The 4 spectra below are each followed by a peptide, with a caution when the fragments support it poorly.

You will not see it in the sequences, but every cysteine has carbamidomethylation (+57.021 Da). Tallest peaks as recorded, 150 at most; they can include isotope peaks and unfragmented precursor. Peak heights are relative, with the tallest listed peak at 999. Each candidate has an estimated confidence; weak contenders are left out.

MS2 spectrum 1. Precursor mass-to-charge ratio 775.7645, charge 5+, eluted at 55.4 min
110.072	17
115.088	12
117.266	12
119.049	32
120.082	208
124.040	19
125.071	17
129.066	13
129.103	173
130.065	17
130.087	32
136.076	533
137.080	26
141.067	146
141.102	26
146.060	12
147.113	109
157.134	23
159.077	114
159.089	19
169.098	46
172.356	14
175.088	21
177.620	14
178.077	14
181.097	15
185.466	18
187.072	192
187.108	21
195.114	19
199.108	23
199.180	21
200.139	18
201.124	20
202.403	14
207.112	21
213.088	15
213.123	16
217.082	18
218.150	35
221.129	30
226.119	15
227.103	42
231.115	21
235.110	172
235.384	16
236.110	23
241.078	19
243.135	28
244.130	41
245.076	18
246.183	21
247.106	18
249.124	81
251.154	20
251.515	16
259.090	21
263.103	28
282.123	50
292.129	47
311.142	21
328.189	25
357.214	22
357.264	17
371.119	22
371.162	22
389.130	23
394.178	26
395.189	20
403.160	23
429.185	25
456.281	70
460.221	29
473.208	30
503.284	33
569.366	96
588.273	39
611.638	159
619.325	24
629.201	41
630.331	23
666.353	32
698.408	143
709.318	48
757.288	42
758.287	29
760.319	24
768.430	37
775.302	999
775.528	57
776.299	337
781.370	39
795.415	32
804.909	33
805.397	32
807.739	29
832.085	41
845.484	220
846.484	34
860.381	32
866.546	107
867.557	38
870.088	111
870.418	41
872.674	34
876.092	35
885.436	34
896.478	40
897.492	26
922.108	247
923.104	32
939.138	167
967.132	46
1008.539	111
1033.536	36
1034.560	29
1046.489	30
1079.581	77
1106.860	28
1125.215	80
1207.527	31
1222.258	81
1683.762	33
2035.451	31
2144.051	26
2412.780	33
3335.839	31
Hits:
1. GESDPAYQQYQDAANNLREDYKFHHTFSTEIAK via the M+1 peak, fairly confident, 90%
Species: Homo sapiens
Observed mass: 3873.786 Da (M+1 peak)
Peak assignments: 136.076 is imm Y, 120.082 is imm F, 187.072 is b2, 129.103 is y1-H2O, 159.077 is a2, 147.113 is y1, 896.478 is y8, 1033.536 is y9, 218.150 is y2, 804.909 is y13++, 795.415 is y7, 130.087 is y1-NH3, 807.739 is y20+++, 460.221 is int(PAYQ), 137.080 is imm Y M+1, 389.130 is b4, 371.119 is b4-H2O, 201.124 is y2-NH3, 200.139 is y2-H2O, 110.072 is imm H

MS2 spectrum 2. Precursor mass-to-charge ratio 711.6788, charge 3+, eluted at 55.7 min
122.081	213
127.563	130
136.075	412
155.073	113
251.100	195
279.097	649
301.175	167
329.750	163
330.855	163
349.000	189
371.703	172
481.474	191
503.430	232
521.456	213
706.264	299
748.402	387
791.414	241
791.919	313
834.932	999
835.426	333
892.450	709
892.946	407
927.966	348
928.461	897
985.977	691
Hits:
1. YDADSSGFISAAELRN(+0.98)FLR, tentative, 60%
Observed mass: 2132.015 Da
Peak assignments: 834.932 is y15++, 892.450 is y16++, 279.097 is b2, 136.075 is imm Y, 892.946 is y16++ M+1, 927.966 is y17++, 835.426 is y15++ M+1, 791.919 is y14++ M+1, 791.414 is y14++, 251.100 is a2

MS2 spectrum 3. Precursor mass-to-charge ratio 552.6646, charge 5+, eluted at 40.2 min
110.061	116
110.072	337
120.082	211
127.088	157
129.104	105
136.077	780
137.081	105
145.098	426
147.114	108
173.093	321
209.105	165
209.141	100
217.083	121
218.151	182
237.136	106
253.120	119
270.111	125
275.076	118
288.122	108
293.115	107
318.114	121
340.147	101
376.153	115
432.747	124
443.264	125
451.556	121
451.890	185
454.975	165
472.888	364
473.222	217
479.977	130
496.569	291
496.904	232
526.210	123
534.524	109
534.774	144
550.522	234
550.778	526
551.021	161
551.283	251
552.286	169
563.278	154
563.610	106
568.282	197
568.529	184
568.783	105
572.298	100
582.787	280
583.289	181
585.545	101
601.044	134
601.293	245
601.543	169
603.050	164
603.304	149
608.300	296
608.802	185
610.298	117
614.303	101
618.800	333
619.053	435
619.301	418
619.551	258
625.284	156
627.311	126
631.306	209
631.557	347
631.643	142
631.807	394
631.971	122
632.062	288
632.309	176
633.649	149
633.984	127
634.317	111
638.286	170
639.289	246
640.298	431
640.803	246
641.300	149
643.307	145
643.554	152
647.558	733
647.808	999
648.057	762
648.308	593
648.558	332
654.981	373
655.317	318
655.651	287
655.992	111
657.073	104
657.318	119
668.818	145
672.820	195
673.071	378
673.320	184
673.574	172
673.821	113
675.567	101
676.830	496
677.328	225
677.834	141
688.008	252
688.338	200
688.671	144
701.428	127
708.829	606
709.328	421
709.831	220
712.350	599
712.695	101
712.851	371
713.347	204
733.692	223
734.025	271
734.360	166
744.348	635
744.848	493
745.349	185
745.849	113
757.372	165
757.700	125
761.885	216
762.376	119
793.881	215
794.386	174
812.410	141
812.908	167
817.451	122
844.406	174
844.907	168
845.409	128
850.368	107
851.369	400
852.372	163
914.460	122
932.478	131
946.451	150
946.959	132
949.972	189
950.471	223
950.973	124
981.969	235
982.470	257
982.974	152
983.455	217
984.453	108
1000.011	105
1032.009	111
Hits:
1. ATDAMAHVAGFTVAHDVSARDWQM(+15.99)R, confident, 99%
Species: Homo sapiens
Observed mass: 2758.287 Da
Peak assignments: 744.348 is y12++, 708.829 is y11++, 712.350 is y12-CH4SO++, 676.830 is y11-CH4SO++, 744.848 is y12++ M+1, 640.298 is y10++, 145.098 is a2, 709.328 is y11++ M+1, 654.981 is y17+++, 712.851 is y12-CH4SO++ M+1, 472.888 is y11+++, 110.072 is imm H, 173.093 is b2, 655.317 is y17+++ M+1, 608.300 is y10-CH4SO++, 496.569 is y12+++, 655.651 is y17+++ M+2, 582.787 is y9++, 734.025 is y19+++ M+1, 982.470 is y17++ M+1, 688.008 is y18+++, 640.803 is y10++ M+1, 981.969 is y17++, 496.904 is y12+++ M+1, 677.328 is y11-CH4SO++ M+1, 950.471 is y17-CH4SO++ M+1, 733.692 is y19+++, 709.831 is y11++ M+2, 473.222 is y11+++ M+1, 761.885 is y13-CH4SO++, 793.881 is y13++, 120.082 is imm F, 631.306 is y16+++, 713.347 is y12-CH4SO++ M+2, 688.338 is y18+++ M+1, 949.972 is y17-CH4SO++, 745.349 is y12++ M+2, 608.802 is y10-CH4SO++ M+1, 583.289 is y9++ M+1, 794.386 is y13++ M+1, 844.406 is y14++, 844.907 is y14++ M+1, 812.908 is y14-CH4SO++ M+1, 734.360 is y19+++ M+2, 757.372 is y20+++, 563.278 is y14+++, 982.974 is y17++ M+2, 946.451 is y16++, 641.300 is y10++ M+2, 688.671 is y18+++ M+2, 631.643 is y16+++ M+1, 812.410 is y14-CH4SO++, 677.834 is y11-CH4SO++ M+2, 946.959 is y16++ M+1, 845.409 is y14++ M+2, 270.111 is b3-H2O, 757.700 is y20+++ M+1, 950.973 is y17-CH4SO++ M+2, 914.460 is y7-CH4SO, 318.114 is int(DAM), 745.849 is y12++ M+3, 288.122 is b3, 563.610 is y14+++ M+1, 340.147 is int(MAH), 572.298 is y4-CH4SO

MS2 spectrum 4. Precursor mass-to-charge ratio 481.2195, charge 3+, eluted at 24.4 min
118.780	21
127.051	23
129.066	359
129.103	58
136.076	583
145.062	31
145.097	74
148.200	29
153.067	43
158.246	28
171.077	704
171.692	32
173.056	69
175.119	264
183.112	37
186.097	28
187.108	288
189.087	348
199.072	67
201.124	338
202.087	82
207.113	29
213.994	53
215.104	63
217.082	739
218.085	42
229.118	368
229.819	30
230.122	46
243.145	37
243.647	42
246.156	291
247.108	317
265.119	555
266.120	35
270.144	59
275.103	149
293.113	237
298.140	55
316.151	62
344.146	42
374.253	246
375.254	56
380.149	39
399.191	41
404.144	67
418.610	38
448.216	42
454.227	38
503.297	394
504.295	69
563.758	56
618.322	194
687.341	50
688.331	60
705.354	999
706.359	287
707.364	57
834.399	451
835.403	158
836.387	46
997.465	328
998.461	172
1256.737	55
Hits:
1. TDVEYESDEKAR, confident, 99%
Species: Homo sapiens
Observed mass: 1440.637 Da
Peak assignments: 705.354 is y6, 217.082 is b2, 136.076 is imm Y, 265.119 is int(EY-CO), 834.399 is y7, 503.297 is y4, 229.118 is int(VE), 189.087 is a2, 201.124 is int(VE-CO), 997.465 is y8, 246.156 is y2, 187.108 is int(DV-CO), 706.359 is y6 M+1, 175.119 is y1, 374.253 is y3, 293.113 is int(EY), 618.322 is y5, 998.461 is y8 M+1, 835.403 is y7 M+1, 275.103 is int(EY-H2O), 504.295 is y4 M+1, 199.072 is b2-H2O, 215.104 is int(DV), 316.151 is b3, 688.331 is y6-NH3, 707.364 is y6 M+2, 563.758 is y9++, 375.254 is y3 M+1, 298.140 is b3-H2O, 687.341 is y6-H2O, 230.122 is int(VE) M+1, 344.146 is int(DVE), 218.085 is b2 M+1, 380.149 is int(YES), 243.145 is y4-H2O++, 266.120 is int(EY-CO) M+1

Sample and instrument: The sample is from Homo sapiens. Enzyme used for proteolysis: trypsin. The technique used to fragment the peptides was HCD.